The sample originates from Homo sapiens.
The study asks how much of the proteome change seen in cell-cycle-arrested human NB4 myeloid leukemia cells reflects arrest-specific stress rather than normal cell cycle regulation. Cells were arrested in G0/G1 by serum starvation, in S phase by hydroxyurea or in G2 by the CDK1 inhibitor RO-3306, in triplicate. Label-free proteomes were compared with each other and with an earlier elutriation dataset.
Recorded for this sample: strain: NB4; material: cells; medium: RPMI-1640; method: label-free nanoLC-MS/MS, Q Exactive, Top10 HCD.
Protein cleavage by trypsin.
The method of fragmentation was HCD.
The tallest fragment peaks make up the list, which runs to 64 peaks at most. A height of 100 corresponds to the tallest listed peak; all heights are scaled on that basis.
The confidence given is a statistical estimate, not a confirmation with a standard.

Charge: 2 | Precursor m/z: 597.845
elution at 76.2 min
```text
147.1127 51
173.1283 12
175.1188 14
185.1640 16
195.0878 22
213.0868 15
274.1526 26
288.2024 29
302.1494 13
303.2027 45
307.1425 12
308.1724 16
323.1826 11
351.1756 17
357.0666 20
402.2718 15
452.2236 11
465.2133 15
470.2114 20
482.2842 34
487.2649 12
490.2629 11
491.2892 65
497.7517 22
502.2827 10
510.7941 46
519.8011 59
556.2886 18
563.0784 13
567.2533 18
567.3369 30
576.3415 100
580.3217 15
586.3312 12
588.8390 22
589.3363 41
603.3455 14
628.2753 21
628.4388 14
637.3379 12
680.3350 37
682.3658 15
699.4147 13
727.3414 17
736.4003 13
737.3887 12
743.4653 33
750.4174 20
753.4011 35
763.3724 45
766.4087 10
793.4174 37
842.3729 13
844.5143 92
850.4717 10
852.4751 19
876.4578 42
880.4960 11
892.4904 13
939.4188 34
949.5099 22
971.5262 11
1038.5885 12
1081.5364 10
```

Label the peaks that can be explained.
y1 +K (147.1127), y3 +GV (303.2027), y4 +V (402.2718), y6 +IL (628.4388), y7 +D (743.4653), y8 +T (844.5143), y9(2+) +H (491.2892), y10 +G (1038.5885), y10(2+) (519.8011), b3 +(carb)-LGH (351.1756), b4 +T (452.2236), b5 +D (567.2533), b6 +I (680.3350), b7 +L (793.4174), b8 +V (892.4904), b9 +G (949.5099), y9-H2O(2+) (482.2842), y10-H2O(2+) (510.7941), a3 (323.1826), p-H2O(2+) (588.8390), p-NH3(2+) (589.3363), internal-GH (195.0878)

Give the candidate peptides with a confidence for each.
(carb)-LGHTDILVGVK
Reliability: 99%

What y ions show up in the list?
y1, y3, y4, y6, y7, y8, y9 and y10.

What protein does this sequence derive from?
Exosome complex component RRP42 (EXOSC7, Q15024), residues 53 to 63.

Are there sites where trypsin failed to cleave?
Zero.

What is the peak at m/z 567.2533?
That peak, m/z 567.2533, is b5: the first 5 residues (LGHTD), charge 1+.